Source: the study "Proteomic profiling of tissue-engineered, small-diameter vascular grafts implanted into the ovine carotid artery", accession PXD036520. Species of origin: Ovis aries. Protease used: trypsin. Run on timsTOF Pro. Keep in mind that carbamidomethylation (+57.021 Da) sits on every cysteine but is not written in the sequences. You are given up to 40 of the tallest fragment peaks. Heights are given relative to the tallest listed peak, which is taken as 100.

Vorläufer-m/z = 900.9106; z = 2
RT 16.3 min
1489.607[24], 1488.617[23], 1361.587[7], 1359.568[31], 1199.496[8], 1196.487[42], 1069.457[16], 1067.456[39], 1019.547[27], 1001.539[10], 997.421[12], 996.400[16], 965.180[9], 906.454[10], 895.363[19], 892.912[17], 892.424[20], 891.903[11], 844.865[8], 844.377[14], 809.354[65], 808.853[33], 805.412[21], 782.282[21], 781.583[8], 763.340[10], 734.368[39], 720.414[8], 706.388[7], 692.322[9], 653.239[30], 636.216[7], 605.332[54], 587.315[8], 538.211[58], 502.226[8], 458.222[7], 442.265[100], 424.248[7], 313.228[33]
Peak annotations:
m/z 313.228: b3
m/z 424.248: b4-H2O
m/z 442.265: b4
m/z 538.211: y4
m/z 587.315: b5-H2O
m/z 605.332: b5
m/z 636.216: y5-NH3
m/z 653.239: y5
m/z 734.368: b6
m/z 782.282: y6
m/z 805.412: b7
m/z 808.853: y13++
m/z 844.377: y14++
m/z 891.903: precursor-H2O++
m/z 895.363: y7
m/z 906.454: b8
m/z 996.400: y8
m/z 1001.539: b9-H2O
m/z 1019.547: b9
m/z 1067.456: y9
m/z 1196.487: y10
m/z 1359.568: y11
m/z 1488.617: y12
Proposed sequence: LAKEYEATLEDCCAK
Match confidence: 0.99
Modifications: only the fixed ones | Molecular formula: C75H121N19O28S2 | Theoretical neutral mass: 1799.8070 Da | Intensity explained: 73% | Backbone bonds with an ion: 11 of 14